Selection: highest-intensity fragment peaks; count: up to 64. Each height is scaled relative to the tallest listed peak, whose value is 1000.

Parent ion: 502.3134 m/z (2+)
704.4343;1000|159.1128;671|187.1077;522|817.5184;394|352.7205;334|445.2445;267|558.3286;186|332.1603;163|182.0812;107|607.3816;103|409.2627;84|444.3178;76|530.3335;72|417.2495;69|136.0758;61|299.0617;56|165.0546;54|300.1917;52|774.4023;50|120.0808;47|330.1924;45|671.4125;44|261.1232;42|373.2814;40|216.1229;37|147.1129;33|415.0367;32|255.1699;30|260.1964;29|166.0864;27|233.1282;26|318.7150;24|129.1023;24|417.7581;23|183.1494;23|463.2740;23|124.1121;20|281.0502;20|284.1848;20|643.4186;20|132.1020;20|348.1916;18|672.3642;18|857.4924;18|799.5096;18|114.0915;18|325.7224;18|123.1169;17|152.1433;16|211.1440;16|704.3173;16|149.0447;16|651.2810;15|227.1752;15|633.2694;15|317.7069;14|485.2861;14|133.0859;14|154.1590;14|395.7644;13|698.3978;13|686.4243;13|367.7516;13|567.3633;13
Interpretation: SVLPYALIK
How sure: 0.99
Mass error: +0.9 ppm | Intensity explained: 78% | Bond coverage: 7 of 8 | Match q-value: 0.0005 | Measured neutral mass: 1002.612 Da | Order not fixed by the main ion series: S1-V2
Annotation:
m/z 704.4343: y6+
m/z 159.1128: a2+
m/z 187.1077: b2+
m/z 817.5184: y7+
m/z 352.7205: y6++
m/z 445.2445: internal LPYA
m/z 558.3286: internal PYALI
m/z 332.1603: internal PYA
m/z 607.3816: y5+
m/z 409.2627: y7++
m/z 444.3178: y4+
m/z 136.0758: imm. Y
m/z 300.1917: b3+
m/z 261.1232: internal PY
m/z 373.2814: y3+
m/z 147.1129: y1+
m/z 260.1964: y2+
m/z 233.1282: internal PY-CO
m/z 129.1023: y1-H2O+
m/z 183.1494: internal LP-CO
m/z 348.1916: internal YAL
m/z 211.1440: internal LP
m/z 227.1752: internal LI

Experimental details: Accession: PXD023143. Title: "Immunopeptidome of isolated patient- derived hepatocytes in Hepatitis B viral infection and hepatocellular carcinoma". Organism: Homo sapiens. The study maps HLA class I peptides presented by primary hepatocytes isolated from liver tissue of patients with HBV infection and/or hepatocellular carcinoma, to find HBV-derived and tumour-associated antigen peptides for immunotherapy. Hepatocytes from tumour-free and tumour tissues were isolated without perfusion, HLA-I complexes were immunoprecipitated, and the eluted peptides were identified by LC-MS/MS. Sample details: extract: HLA-I bound peptides (immunoprecipitation). Digestion enzyme: none used. Precursors were fragmented using HCD; instrument: Orbitrap Fusion Lumos.